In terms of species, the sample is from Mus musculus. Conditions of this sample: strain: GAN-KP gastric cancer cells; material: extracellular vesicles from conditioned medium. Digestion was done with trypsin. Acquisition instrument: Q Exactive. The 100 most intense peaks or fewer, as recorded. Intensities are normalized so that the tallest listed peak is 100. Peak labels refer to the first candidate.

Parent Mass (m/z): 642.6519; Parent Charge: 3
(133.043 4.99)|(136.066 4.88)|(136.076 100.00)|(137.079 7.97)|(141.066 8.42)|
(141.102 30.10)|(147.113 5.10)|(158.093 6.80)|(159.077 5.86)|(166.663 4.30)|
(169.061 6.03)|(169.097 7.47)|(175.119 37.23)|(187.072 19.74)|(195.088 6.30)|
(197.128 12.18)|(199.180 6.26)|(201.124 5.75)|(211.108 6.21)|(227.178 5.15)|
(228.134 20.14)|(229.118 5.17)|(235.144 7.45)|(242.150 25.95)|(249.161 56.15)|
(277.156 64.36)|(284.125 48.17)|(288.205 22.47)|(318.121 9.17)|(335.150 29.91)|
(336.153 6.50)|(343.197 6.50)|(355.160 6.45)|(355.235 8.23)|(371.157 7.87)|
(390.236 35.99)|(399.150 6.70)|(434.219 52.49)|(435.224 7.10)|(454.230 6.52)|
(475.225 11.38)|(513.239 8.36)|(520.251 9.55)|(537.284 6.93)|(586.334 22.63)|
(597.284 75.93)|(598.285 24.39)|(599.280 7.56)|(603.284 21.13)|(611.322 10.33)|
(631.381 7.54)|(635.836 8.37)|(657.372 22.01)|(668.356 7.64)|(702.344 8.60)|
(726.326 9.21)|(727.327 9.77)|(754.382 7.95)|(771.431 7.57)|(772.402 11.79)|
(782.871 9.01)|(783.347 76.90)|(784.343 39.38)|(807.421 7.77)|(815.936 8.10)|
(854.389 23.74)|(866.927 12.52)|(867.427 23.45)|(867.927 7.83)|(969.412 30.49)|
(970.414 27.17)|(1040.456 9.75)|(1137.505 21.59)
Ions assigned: y1+ 175.119; y2+ 335.150; y3+ 434.219; y4+ 597.284; y5+ 726.326; y6+ 783.347; y7+ 854.389; y8+ 969.412; y9+ 1040.456; y10+ 1137.505; b2+ 277.156; b3+ 390.236; b5+ 631.381; y1-NH3+ 158.093; y2-NH3+ 318.121; a2+ 249.161; internal AS-H2O 141.066; internal PA-CO 141.102; internal AS 159.077; internal PA 169.097; internal AD 187.072; internal IL-CO 199.180; internal IL 227.178; internal LQ 242.150; internal PAD 284.125; internal PADA 355.160; internal ILQ 355.235; internal SPAD 371.157; imm(C(cam)) 133.043; imm(Y) 136.076; imm(Y) 13C 137.079; y2+ 13C 336.153; y3+ 13C 435.224; y4+ 13C 598.285; y8+ 13C 970.414
Best match: LYILQASPADAGEYVC[+57.0215]R
Certainty: 99%
Alternative assignments: nothing close
PTMs: carbamidomethylation on C16
Backbone bonds with an ion: 13 of 16
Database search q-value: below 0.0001
Observed mass: 1924.934 Da
Order taken from the database: L1-Y2, L4-Q5, A6-S7